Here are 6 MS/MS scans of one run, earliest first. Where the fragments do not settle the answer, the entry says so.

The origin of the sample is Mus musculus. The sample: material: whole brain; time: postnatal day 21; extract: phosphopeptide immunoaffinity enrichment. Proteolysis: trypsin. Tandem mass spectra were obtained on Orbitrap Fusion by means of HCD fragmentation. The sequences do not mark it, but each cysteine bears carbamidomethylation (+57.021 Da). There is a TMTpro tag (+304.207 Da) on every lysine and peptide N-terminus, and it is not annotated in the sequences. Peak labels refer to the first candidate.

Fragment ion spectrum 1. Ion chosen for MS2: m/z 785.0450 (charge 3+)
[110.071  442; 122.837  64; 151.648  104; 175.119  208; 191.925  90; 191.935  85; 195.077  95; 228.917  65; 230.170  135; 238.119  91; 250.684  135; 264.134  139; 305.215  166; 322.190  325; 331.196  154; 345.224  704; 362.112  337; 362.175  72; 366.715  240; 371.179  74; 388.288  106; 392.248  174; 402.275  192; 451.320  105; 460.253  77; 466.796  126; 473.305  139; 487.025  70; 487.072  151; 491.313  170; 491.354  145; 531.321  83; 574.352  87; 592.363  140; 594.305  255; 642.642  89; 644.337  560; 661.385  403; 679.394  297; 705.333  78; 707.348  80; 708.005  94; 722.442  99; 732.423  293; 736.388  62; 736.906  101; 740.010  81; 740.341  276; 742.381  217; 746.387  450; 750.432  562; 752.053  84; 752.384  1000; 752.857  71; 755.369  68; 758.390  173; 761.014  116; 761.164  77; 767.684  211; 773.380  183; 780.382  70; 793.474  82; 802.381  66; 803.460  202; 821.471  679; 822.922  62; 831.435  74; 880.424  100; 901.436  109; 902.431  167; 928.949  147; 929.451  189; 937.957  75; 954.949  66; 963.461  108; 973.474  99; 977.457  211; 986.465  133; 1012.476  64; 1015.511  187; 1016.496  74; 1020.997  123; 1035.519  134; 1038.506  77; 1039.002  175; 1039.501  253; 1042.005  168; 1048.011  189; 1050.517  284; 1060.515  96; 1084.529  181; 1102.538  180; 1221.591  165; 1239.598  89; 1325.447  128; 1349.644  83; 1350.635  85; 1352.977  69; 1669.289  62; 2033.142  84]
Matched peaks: [(451.32, "y1 +K"), (402.28, "y4++ +PVR"), (466.80, "y5++ +E"), (531.32, "y6++ +E"), (880.42, "y11++"), (392.25, "b1 +S"), (594.31, "b3 +SD"), (780.38, "b4 +W"), (831.44, "y11-H3PO4++"), (752.38, "precursor-H3PO4+++"), (305.22, "tag ion")]
Interpretation: SSDWS[+79.9663]SEEEEPVRK, 55%; else SSDWSS[+79.9663]EEEEPVRK, 35%

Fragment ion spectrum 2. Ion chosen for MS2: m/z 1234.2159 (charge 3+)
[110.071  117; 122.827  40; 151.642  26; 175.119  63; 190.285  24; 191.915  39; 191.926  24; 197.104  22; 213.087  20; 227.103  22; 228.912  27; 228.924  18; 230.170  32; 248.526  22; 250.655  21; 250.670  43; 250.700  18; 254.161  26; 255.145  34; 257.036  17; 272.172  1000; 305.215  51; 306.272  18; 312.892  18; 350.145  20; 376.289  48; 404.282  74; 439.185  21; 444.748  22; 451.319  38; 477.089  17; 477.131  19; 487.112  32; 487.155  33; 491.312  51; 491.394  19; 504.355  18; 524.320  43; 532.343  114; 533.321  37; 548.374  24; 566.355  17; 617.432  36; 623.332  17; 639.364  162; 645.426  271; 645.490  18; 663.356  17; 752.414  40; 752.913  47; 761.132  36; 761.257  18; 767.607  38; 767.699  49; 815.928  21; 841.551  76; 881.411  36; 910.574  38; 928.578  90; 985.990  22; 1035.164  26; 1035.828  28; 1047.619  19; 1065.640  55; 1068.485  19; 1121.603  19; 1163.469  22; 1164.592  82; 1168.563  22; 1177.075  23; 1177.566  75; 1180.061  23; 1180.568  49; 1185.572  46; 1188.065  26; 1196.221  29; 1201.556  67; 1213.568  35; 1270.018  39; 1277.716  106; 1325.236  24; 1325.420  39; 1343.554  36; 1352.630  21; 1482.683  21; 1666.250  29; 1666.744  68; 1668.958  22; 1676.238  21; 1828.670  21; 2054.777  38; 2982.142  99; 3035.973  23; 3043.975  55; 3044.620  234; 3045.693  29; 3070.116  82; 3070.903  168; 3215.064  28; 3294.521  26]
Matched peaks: [(175.12, "y1 +R"), (272.17, "y2 +P"), (623.33, "y5 +VHD"), (881.41, "y7 +EE"), (404.28, "b1 +V"), (532.34, "b2 +Q"), (645.43, "b3 +I"), (841.55, "b5 +PV"), (928.58, "b6 +S"), (1065.64, "b7 +H"), (533.32, "b7++"), (1277.72, "b9 +PD"), (639.36, "b9++"), (752.41, "b11++ +PE"), (1188.07, "b19++"), (254.16, "y2-H2O"), (255.15, "y2-NH3"), (1343.55, "y11-H3PO4"), (1163.47, "y20-H3PO4++"), (910.57, "b6-H2O"), (1047.62, "b7-H2O"), (524.32, "b7-H2O++"), (1666.25, "b27-H3PO4++"), (376.29, "a1"), (504.36, "a2"), (617.43, "a3"), (1201.56, "precursor-H3PO4+++"), (213.09, "int(PD)"), (227.10, "int(PE)"), (350.15, "int(HPD)"), (439.19, "int(PDPE)"), (110.07, "H immonium"), (305.22, "tag ion"), (752.91, "b11++ M+1"), (1666.74, "b27-H3PO4++ M+1")]
Interpretation: VQIPVSHPDPEPVSDNEDDS[+79.9663]YDEEVHDPR, 95%; else VQIPVSHPDPEPVS[+79.9663]DNEDDSYDEEVHDPR, 5%
Error: +2.3 ppm; Share of listed intensity explained: 55%; Order not shown by the fragments: P4-V5, P8-D9, P10-E11, P12-D19, S20-D22, V25-D27

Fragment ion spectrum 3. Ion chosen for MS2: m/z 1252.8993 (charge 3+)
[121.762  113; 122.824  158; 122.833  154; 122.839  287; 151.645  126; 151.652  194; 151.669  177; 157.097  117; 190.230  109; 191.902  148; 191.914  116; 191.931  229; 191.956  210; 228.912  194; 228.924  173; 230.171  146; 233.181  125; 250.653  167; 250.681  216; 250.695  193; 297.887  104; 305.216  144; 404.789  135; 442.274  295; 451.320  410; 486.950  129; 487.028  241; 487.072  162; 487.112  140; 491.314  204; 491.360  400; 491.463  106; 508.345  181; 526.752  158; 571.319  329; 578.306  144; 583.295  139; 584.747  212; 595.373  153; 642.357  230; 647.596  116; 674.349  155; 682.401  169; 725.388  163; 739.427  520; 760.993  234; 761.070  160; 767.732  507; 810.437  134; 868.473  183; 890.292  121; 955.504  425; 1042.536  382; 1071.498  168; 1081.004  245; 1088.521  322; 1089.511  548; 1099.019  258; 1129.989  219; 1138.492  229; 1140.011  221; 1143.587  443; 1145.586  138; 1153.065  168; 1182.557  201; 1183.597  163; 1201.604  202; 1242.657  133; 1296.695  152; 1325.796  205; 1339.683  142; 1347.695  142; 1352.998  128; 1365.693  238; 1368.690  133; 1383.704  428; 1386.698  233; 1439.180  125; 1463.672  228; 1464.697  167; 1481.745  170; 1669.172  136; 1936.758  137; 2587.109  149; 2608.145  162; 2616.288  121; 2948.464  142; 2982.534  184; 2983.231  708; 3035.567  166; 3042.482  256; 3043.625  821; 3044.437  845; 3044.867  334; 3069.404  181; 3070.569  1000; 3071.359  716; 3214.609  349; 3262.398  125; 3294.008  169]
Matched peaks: [(451.32, "y1 +K"), (508.35, "y2 +G"), (595.37, "y3 +S"), (682.40, "y4 +S"), (739.43, "y5 +G"), (868.47, "y6 +E"), (955.50, "y7 +S"), (1042.54, "y8 +S"), (1143.59, "y9 +T"), (1242.66, "y10 +V"), (1386.70, "y12 +GS"), (1138.49, "y21++"), (442.27, "b1 +H"), (571.32, "b2 +E"), (642.36, "b3 +A"), (1088.52, "b7"), (1201.60, "b8 +I"), (491.31, "y2-NH3"), (1368.69, "y12-H2O"), (1089.51, "y21-H3PO4++"), (1129.99, "y21-NH3++"), (725.39, "b4-H2O"), (1183.60, "b8-H2O"), (1296.70, "b9-H2O"), (1383.70, "b10-H3PO4"), (1463.67, "b10-H2O"), (305.22, "tag ion")]
Interpretation: HEATSEEILS[+79.9663]PPS[+79.9663]DSGGPDGSVTSSEGSSGK, 40%; else HEATSEEILS[+79.9663]PPSDS[+79.9663]GGPDGSVTSSEGSSGK, 40%; else HEATSEEILS[+79.9663]PPSDSGGPDGS[+79.9663]VTSSEGSSGK, 15%

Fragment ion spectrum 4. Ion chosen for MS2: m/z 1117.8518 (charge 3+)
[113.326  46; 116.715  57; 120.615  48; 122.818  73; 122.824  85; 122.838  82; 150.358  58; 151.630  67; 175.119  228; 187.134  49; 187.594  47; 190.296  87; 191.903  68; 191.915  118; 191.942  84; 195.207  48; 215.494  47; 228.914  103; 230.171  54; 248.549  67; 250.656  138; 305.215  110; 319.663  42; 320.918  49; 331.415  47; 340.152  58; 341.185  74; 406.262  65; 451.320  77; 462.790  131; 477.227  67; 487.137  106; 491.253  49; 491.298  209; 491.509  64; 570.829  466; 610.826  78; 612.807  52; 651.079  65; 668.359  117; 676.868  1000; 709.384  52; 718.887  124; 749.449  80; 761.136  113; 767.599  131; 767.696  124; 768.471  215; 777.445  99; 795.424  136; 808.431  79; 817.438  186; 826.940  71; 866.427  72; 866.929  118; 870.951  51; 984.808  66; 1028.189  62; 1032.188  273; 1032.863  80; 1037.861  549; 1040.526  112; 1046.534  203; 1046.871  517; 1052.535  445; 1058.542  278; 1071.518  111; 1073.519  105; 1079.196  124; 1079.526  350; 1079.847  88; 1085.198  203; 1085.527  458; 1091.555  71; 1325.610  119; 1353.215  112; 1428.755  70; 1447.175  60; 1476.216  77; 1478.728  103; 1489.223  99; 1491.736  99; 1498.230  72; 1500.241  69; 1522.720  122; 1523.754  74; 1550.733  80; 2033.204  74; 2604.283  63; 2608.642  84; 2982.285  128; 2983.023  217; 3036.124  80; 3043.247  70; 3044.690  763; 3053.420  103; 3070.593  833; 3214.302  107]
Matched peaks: [(175.12, "y1 +R"), (768.47, "y7"), (462.79, "y8++ +R"), (570.83, "y10++ +SE"), (676.87, "y12++ +PD"), (866.43, "y15++ +PTT[+79.9663]"), (406.26, "b1 +T"), (777.45, "b5"), (668.36, "y12-NH3++"), (817.44, "y15-H3PO4++"), (1522.72, "b14-H3PO4"), (749.45, "a5"), (1085.20, "precursor-H3PO4+++"), (305.22, "tag ion"), (866.93, "y15++ M+1"), (1085.53, "precursor-H3PO4+++ M+1")]
Interpretation: TNSGIS[+79.9663]SASGGSTEPTT[+79.9663]PDSERPAQALLR, 55%; else TNSGISS[+79.9663]ASGGSTEPTT[+79.9663]PDSERPAQALLR, 15%; else TNSGIS[+79.9663]SASGGSTEPT[+79.9663]TPDSERPAQALLR, 10%

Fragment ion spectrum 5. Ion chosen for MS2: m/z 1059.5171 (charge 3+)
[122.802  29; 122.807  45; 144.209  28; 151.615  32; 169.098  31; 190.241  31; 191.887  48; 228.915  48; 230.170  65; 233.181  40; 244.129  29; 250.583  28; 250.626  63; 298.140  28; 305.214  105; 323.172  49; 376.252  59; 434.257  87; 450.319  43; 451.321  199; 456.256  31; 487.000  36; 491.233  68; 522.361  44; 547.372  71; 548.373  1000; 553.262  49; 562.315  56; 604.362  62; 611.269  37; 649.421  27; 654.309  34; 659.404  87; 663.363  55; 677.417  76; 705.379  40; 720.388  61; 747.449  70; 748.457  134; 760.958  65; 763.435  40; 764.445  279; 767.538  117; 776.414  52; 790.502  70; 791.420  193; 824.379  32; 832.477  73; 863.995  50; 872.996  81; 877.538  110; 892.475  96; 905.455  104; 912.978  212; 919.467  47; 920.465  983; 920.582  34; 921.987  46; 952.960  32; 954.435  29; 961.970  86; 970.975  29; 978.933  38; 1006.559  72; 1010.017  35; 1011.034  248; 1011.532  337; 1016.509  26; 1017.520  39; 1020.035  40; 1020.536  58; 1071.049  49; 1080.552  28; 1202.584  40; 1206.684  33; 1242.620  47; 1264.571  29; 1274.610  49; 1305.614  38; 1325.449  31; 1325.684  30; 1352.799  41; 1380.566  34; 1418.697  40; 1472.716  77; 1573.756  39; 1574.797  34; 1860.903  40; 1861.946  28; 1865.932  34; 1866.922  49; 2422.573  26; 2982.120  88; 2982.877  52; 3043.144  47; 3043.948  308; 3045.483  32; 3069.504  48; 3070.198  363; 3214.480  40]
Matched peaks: [(451.32, "y1 +K"), (548.37, "y2 +P"), (677.42, "y3 +E"), (764.45, "y4 +S"), (877.54, "y5 +L"), (1006.56, "y6 +E"), (1206.68, "y8 +SL"), (434.26, "b1 +E"), (562.32, "b3 +GA"), (663.36, "b4 +T"), (720.39, "b5 +G"), (791.42, "b6 +A"), (920.47, "b7 +E"), (1017.52, "b8 +P"), (1242.62, "b10 +PQ"), (1472.72, "b12 +TE"), (1573.76, "b13 +T"), (659.40, "y3-H2O"), (1325.68, "b11-H2O"), (892.48, "a7"), (298.14, "int(AEP)"), (323.17, "int(PPQ)"), (553.26, "int(PPQTE)"), (654.31, "int(PPQTET)"), (305.21, "tag ion")]
Interpretation: EGATGAEPPQTETTS[+79.9663]ESLELSEPK, 50%; else EGATGAEPPQTETT[+79.9663]SESLELSEPK, 30%; else EGATGAEPPQTETTSES[+79.9663]LELSEPK, 10%; else EGATGAEPPQTET[+79.9663]TSESLELSEPK, 5%

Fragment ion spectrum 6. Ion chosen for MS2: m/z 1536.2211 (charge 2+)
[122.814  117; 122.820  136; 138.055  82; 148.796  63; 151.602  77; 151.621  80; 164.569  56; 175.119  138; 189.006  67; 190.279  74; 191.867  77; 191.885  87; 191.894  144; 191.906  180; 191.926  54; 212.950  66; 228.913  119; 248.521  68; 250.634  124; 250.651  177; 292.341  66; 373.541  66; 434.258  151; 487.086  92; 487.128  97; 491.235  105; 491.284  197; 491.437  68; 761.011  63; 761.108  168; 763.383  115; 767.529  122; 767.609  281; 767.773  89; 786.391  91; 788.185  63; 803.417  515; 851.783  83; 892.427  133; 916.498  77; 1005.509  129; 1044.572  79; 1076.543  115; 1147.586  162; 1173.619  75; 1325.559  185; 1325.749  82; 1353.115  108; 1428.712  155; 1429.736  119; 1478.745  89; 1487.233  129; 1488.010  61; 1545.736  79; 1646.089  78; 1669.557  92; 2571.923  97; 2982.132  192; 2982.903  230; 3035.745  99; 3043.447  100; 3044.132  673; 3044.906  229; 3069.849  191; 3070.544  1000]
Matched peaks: [(175.12, "y1 +R"), (803.42, "y6"), (916.50, "y7 +I"), (1044.57, "y8 +Q"), (1173.62, "y9 +E"), (1428.71, "y12 +PTG"), (434.26, "b1 +E"), (763.38, "b4 +AEE"), (892.43, "b5 +E"), (1005.51, "b6 +L"), (1076.54, "b7 +A"), (1147.59, "b8 +A"), (786.39, "y6-NH3"), (1545.74, "b13-H3PO4"), (1487.23, "precursor-H3PO4++")]
Interpretation: EAEEELAASGGQS[+79.9663]PTGEQIPQFQQR, 80%; else EAEEELAAS[+79.9663]GGQSPTGEQIPQFQQR, 15%